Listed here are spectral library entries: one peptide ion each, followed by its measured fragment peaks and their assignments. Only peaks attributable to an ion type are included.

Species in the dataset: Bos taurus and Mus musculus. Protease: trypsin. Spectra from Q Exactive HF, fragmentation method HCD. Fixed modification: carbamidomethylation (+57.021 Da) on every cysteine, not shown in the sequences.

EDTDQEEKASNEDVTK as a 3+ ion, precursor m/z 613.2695
129.10 : 100% <y1-H2O+>
147.11 : 39% <y1+>
217.08 : 27% <a2+>
227.07 : 28% <b2-H2O+>
244.09 : 43% <int(DQ)>
245.08 : 25% <b2+>
248.16 : 59% <y2+>
328.11 : 26% <b3-H2O+>
347.23 : 19% <y3+>
373.13 : 22% <int(DQE)>
443.15 : 20% <b4-H2O+>
616.28 : 25% <y11-H2O++>
705.34 : 36% <y6+>
746.83 : 30% <y13++>
792.37 : 63% <y7+>
797.36 : 32% <y14++>
863.41 : 61% <y8+>
Chance of being right: 99%

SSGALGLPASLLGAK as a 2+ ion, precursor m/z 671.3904
129.10 : 13% <y1-H2O+>
147.11 : 12% <y1+>
201.12 : 35% <y2-NH3+>
214.08 : 32% <b3-H2O+>
216.10 : 10% <int(SGA)>
232.09 : 28% <b3+>
256.13 : 11% <int(PAS)>
275.14 : 18% <a4+>
275.17 : 10% <y3+>
303.13 : 32% <b4+>
369.22 : 13% <int(LPAS)>
588.37 : 10% <y6+>
756.46 : 100% <y8+>
869.55 : 12% <y9+>
926.56 : 43% <y10+>
Chance of being right: 99%

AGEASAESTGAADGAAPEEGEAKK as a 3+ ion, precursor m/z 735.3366
159.08 : 14% <int(AS)>
187.07 : 21% <int(GE)>
201.09 : 26% <int(EA)>
227.10 : 9% <int(PE)>
230.11 : 13% <a3+>
244.09 : 9% <int(ADG)>
258.11 : 48% <b3+>
270.11 : 6% <int(EAS-H2O)>
288.12 : 7% <int(EAS)>
301.15 : 6% <a4+>
315.13 : 7% <int(GAAD)>
329.15 : 11% <b4+>
346.24 : 9% <y3+>
398.17 : 13% <b5-H2O+>
416.18 : 10% <b5+>
444.23 : 23% <y8++>
469.20 : 7% <b6-H2O+>
532.31 : 16% <y5+>
542.21 : 8% <int(PEEGE)>
613.25 : 13% <int(PEEGEA)>
661.35 : 13% <y6+>
790.39 : 8% <y7+>
794.87 : 6% <y17++>
887.45 : 100% <y8+>
958.48 : 36% <y9+>
1029.52 : 10% <y10+>
1086.54 : 30% <y11+>
1201.57 : 22% <y12+>
1272.60 : 22% <y13+>
1343.64 : 8% <y14+>
1400.66 : 11% <y15+>
Chance of being right: 99%

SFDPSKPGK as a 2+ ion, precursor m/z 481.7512
70.07 : 13% <Imm-P>
84.08 : 9% <Imm-K-NH3>
120.08 : 11% <Imm-F>
129.10 : 25% <y1-H2O+>
130.09 : 5% <y1-NH3+>
147.11 : 12% <y1+>
185.09 : 5% <int(PS)>
204.13 : 4% <y2+>
207.11 : 100% <a2+>
213.09 : 4% <int(DP)>
216.13 : 6% <int(SK)>
235.11 : 23% <b2+>
263.10 : 8% <int(FD)>
298.18 : 4% <y6-H2O++>
300.12 : 4% <int(DPS)>
301.19 : 28% <y3+>
307.19 : 14% <y6++>
313.19 : 6% <int(PSK)>
350.13 : 10% <b3+>
428.21 : 5% <int(DPSK)>
429.28 : 5% <y4+>
516.31 : 5% <y5+>
613.37 : 30% <y6+>
728.39 : 6% <y7+>
Chance of being right: 99%

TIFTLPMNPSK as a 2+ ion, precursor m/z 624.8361
87.06 : 3% <Imm-N>
120.08 : 17% <Imm-F>
129.10 : 5% <y1-H2O+>
147.11 : 6% <y1+>
185.09 : 3% <int(PS)>
187.14 : 100% <a2+>
197.13 : 4% <b2-H2O+>
212.10 : 5% <int(NP)>
215.14 : 37% <b2+>
221.13 : 5% <int(FT-CO)>
229.10 : 4% <int(PM)>
231.11 : 11% <int(FT-H2O)>
249.12 : 7% <int(FT)>
331.20 : 22% <y3+>
343.14 : 18% <int(PMN)>
344.20 : 4% <b3-H2O+>
362.21 : 4% <b3+>
427.23 : 4% <y4-H2O+>
428.21 : 3% <y4-NH3+>
445.24 : 16% <y4+>
656.31 : 5% <y6-NH3+>
673.33 : 48% <y6+>
786.42 : 10% <y7+>
887.47 : 8% <y8+>
1034.54 : 12% <y9+>
Chance of being right: 99%

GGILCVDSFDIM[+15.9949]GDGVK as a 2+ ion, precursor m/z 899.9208
133.04 : 13% <Imm-C(cam)>
200.14 : 33% <a3+>
228.13 : 100% <b3+>
303.20 : 17% <y3+>
341.22 : 16% <b4+>
418.23 : 17% <y4+>
475.25 : 17% <y5+>
558.29 : 23% <y6-CH4SO+>
735.36 : 21% <y7+>
786.40 : 19% <y8-CH4SO+>
1020.50 : 26% <y10-CH4SO+>
1084.49 : 24% <y10+>
1199.52 : 30% <y11+>
1234.59 : 31% <y12-CH4SO+>
1298.59 : 24% <y12+>
1458.59 : 14% <y13+>
Chance of being right: 99%